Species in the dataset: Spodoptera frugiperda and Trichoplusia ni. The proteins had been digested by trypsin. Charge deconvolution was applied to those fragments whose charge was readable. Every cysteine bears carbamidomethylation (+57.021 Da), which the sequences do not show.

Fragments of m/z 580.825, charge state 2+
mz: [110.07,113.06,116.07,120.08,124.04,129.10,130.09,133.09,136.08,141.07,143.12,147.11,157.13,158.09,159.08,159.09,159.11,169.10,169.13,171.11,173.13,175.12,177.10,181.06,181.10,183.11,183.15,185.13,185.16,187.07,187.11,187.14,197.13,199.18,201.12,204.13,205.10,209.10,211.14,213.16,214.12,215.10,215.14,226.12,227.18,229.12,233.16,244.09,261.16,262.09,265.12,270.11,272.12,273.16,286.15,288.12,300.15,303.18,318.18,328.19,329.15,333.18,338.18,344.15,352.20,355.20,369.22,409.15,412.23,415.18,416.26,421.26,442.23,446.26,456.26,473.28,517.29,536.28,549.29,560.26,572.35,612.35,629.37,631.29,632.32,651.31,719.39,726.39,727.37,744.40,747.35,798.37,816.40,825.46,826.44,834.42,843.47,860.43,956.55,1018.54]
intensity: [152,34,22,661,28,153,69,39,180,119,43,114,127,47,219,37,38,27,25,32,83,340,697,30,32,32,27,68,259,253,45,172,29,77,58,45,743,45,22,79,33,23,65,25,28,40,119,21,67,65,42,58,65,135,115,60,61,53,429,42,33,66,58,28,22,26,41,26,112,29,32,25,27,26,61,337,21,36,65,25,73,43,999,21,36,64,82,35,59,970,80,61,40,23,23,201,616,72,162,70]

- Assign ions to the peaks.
  y1 at 175.12, y2 at 303.18, y3 at 416.26, y4 at 473.28, y5 at 572.35, y6 at 629.37, y7 at 744.40, y8 at 843.47, y9 at 956.55, b2 at 205.10, b3 at 318.18, y1-NH3 at 158.09, y2-NH3 at 286.15, y4-NH3 at 456.26, y6-NH3 at 612.35, y7-H2O at 726.39, y8-H2O at 825.46, y8-NH3 at 826.44, b8-H2O at 727.37, a2 at 177.10, internal-GL-CO at 143.12, internal-GL at 171.11, internal-LV-CO at 185.16, internal-VD-CO at 187.11, internal-LV at 213.16, internal-GVG at 214.12, internal-VD at 215.10, internal-FL-CO at 233.16, internal-FL at 261.16, internal-VDG at 272.12, internal-LVD at 328.19, internal-DGVG at 329.15, F immonium at 120.08

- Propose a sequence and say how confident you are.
  1. GFLVDGVGLQR	0.99

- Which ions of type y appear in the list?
  y1, y2, y3, y4, y5, y6, y7, y8 and y9.

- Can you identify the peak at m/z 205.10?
  The m/z 205.10 peak is b2, meaning the first 2 residues (GF), charge 1+.

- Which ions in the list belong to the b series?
  b2 and b3.

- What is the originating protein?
  Uncharacterized protein LOC118276642 (LOC118276642, A0A9R0DYB3, Spodoptera frugiperda), residues 1150 to 1160.